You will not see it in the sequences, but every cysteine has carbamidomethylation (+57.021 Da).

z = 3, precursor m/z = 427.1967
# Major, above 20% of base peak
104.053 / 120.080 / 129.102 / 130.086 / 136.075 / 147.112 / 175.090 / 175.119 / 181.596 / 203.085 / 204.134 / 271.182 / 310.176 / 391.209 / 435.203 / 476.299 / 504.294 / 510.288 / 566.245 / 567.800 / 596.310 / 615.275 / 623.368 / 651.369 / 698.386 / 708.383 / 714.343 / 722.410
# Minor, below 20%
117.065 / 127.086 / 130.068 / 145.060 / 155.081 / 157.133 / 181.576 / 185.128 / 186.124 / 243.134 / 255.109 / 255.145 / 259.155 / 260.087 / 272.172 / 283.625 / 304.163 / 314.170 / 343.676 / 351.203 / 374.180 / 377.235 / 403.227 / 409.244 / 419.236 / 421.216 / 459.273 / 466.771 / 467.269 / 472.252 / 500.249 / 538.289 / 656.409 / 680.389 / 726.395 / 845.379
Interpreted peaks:
m/z 175.12: y1
m/z 304.16: y2
m/z 435.20: y3
m/z 566.25: y4
m/z 283.63: y4 2+
m/z 500.25: b4
m/z 615.28: b5
m/z 714.34: b6
m/z 845.38: b7
m/z 255.11: b2-NH3
m/z 472.25: a4
m/z 104.05: Imm-M
Call: DRVEDVMMER
Assignment confidence: confident, 99%
PTMs: none
Chemical formula: C50H86N16O19S2
Precursor mass error: -1.1 ppm
Share of listed intensity explained: 27%
Bonds covered: 6 of 9
Protein: Laminin subunit beta-1 (LAMB1, P07942)
Residues: 1354-1363
Organism: Homo sapiens
Probable second peptide in the scan: RFSLFGK (2+), giving y1 147.11, y2 204.13, y3 351.20, b3 391.21, b4 504.29, y6 698.39, b6 708.38

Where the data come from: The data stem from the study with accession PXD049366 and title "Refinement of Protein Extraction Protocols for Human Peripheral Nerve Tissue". Origin (species): Homo sapiens. Sample details: material: sural nerve tissue, fresh frozen; extract: 8 M urea, Bioruptor sonication. Proteolysis was carried out with trypsin. Instrument: Orbitrap Eclipse, HCD.